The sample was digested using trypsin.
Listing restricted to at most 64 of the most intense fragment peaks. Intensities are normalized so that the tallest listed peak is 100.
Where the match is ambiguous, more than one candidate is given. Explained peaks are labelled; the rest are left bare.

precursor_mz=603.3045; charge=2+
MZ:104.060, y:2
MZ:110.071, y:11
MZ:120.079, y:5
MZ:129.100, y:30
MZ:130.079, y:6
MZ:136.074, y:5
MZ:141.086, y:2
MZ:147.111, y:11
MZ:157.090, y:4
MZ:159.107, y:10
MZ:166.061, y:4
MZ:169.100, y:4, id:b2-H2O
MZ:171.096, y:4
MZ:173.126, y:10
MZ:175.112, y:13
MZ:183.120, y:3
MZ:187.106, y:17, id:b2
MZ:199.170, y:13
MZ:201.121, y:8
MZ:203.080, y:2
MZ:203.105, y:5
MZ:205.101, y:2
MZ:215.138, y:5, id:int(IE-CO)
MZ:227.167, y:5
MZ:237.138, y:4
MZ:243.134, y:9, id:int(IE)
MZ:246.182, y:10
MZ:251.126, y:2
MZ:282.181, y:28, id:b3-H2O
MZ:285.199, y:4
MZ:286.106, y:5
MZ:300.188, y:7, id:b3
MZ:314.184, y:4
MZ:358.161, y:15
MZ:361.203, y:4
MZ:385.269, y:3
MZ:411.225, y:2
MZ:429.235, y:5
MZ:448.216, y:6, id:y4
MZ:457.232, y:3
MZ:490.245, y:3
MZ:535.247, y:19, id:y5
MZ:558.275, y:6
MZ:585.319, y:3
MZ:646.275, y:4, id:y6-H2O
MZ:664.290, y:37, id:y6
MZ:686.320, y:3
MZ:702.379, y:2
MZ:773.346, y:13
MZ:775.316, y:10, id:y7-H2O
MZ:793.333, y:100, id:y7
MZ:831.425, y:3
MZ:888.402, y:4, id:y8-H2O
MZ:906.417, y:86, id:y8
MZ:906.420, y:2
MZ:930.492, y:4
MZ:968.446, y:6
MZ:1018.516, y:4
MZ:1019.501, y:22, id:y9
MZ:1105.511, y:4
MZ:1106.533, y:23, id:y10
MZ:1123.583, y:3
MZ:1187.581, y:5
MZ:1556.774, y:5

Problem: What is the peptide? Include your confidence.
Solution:
1. VSIIEESSGER - 99%

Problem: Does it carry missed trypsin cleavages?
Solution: Missed sites: 0.